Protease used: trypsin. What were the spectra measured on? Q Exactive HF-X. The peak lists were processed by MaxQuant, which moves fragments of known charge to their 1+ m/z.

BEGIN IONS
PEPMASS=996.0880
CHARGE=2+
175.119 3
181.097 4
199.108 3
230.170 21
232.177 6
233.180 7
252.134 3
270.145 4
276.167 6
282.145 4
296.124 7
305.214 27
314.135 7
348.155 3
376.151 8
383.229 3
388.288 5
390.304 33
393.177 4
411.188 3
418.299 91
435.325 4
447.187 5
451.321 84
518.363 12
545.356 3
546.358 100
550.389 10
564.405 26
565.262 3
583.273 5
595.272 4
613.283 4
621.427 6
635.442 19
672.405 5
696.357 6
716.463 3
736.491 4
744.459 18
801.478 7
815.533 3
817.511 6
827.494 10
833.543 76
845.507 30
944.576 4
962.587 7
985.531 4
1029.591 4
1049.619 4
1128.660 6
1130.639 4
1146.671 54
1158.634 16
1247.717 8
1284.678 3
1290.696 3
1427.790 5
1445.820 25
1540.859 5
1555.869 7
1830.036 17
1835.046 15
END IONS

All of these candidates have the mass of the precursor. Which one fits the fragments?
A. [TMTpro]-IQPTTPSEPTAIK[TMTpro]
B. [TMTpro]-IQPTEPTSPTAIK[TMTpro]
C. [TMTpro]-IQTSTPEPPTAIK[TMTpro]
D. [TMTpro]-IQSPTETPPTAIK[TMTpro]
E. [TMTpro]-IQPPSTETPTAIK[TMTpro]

A fits best. Matches among the b and y ions: 17 for A, 13 for B, 11 for C, 11 for D and 12 for E.

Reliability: 99%
Ions assigned: 181.10 [int(PT-H2O)] | 199.11 [int(PT)] | 252.13 [int(PTA-H2O)] | 270.15 [int(PTA)] | 296.12 [int(PSE-H2O)] | 305.21 [cleaved tag] | 314.14 [int(PSE)] | 383.23 [int(PTAI)] | 390.30 [a1] | 411.19 [int(PSEP)] | 418.30 [b1] | 451.32 [y1] | 518.36 [a2] | 546.36 [b2] | 564.41 [y2] | 583.27 [int(PSEPTA)] | 613.28 [int(PTTPSE)] | 635.44 [y3] | 716.46 [a4] | 736.49 [y4] | 744.46 [b4] | 815.53 [y5-H2O] | 817.51 [a5] | 827.49 [b5-H2O] | 833.54 [y5] | 845.51 [b5] | 944.58 [y6-H2O] | 962.59 [y6] | 1029.59 [b7] | 1049.62 [y7] | 1128.66 [y8-H2O] | 1130.64 [a8] | 1146.67 [y8] | 1158.63 [b8] | 1247.72 [y9] | 1445.82 [y11] | 1540.86 [b12] | 1555.87 [y12-H2O]